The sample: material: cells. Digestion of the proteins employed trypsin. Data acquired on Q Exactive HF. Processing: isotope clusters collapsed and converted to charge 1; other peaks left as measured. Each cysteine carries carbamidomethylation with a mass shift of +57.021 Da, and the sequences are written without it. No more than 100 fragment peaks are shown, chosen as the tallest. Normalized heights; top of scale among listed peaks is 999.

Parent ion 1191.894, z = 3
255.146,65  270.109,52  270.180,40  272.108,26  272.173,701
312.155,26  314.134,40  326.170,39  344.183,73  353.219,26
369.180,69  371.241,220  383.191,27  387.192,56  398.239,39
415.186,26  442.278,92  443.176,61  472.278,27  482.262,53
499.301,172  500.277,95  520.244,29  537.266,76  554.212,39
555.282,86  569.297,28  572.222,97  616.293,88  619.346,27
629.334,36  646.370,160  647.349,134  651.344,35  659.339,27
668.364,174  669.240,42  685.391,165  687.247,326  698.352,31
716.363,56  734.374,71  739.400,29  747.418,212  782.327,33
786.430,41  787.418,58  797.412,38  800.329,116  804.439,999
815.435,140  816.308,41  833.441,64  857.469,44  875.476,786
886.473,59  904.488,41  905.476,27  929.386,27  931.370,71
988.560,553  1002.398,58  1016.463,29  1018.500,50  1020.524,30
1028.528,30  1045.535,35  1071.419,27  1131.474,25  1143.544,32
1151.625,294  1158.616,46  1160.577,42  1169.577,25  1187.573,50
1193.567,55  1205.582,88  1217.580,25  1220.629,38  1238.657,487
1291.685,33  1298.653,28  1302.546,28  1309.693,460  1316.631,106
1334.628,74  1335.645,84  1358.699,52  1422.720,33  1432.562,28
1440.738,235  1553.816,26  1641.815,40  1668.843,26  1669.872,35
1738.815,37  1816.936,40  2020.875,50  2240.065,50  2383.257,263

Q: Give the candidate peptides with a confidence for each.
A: GVTELFSVADWEPTDEEDLMASYLAGTFGAVPR
Chance of being right: 99%

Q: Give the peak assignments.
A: 255.146 (y2-NH3); 272.173 (y2); 314.134 (int(PTD)); 326.170 (int(TEL-H2O)); 344.183 (int(TEL)); 369.180 (b4-H2O); 371.241 (y3); 387.192 (b4); 442.278 (y4); 443.176 (int(EPTD)); 472.278 (a5); 482.262 (b5-H2O); 499.301 (y5); 500.277 (b5); 572.222 (int(PTDEE)); 619.346 (a6); 629.334 (b6-H2O); 646.370 (y6); 647.349 (b6); 687.247 (int(PTDEED)); 716.363 (b7-H2O); 734.374 (b7); 747.418 (y7); 786.430 (y8-H2O); 787.418 (y8-NH3); 804.439 (y8); 815.435 (b8-H2O); 833.441 (b8); 857.469 (y9-H2O); 875.476 (y9); 886.473 (b9-H2O); 904.488 (b9); 988.560 (y10); 1151.625 (y11); 1187.573 (b11-H2O); 1205.582 (b11); 1238.657 (y12); 1291.685 (y13-H2O); 1309.693 (y13); 1316.631 (b12-H2O); 1334.628 (b12); 1422.720 (y14-H2O); 1440.738 (y14); 1553.816 (y15); 1668.843 (y16); 2020.875 (b18); 2240.065 (y21)

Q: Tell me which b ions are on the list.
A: b4, b5, b6, b7, b8, b9, b11, b12 and b18.

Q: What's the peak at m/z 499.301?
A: The m/z 499.301 peak is y5, meaning the last 5 residues (GAVPR), charge 1+.

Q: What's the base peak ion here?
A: The ion y8 gives the peak at m/z 804.439; it corresponds to the last 8 residues (GTFGAVPR), charge 1+.